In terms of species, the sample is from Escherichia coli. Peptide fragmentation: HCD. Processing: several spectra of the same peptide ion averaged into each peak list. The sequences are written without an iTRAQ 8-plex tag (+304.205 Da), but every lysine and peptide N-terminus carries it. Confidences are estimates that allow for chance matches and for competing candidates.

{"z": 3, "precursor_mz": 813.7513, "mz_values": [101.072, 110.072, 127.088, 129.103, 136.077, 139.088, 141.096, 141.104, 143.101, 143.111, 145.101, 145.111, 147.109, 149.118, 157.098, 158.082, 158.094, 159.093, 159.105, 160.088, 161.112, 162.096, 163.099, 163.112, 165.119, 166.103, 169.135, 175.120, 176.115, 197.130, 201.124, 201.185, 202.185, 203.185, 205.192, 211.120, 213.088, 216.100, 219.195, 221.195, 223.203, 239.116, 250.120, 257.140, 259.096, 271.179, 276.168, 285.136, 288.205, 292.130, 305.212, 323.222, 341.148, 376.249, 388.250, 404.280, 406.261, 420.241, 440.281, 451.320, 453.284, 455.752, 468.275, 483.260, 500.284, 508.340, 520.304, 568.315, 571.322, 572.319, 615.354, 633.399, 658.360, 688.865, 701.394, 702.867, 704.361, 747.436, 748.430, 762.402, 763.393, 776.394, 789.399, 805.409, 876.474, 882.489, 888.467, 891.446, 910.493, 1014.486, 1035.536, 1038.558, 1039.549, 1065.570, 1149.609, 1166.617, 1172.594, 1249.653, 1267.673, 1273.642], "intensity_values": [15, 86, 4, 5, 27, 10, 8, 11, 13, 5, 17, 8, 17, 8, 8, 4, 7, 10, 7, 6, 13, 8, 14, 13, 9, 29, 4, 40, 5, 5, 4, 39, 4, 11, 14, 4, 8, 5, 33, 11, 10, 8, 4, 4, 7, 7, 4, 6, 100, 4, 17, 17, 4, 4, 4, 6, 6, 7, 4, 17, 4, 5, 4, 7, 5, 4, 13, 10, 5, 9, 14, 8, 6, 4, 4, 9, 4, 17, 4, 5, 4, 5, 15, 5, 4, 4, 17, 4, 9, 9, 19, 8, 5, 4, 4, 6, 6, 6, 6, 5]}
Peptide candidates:
- TNLNYQQTHFVMSAPDIR (prob. 99%)
Elemental formula: C100[13C]7H167N30[15N]O32S; Matched intensity: 49%; Bond coverage: 16 of 17; Source protein: Probable GTP-binding protein EngB (engB, P0A6P7)
Interpreted peaks: immonium Q 101.072, immonium H 110.072, immonium Y 136.077, y1-NH3 158.094, y1 175.120, internal-TH-CO 211.120, internal-PD 213.088, internal-TH 239.116, internal-HF-CO 257.140, y2-NH3 271.179, internal-HF 285.136, y2 288.205, internal-YQ 292.130, intact tag 305.212, b1 406.261, y4-NH3 483.260, y4 500.284, b2 520.304, y5 571.322, b3 633.399, y6 658.360, b9 2+ 702.867, b4 747.436, b4 M+1 748.430, b10 2+ 776.394, y7 789.399, y8 888.467, b12 2+ 891.446, b5 910.493, y9 1035.536, b6 1038.558, b6 M+1 1039.549, b7 1166.617, y10 1172.594, b8-H2O 1249.653, b8 1267.673, y11 1273.642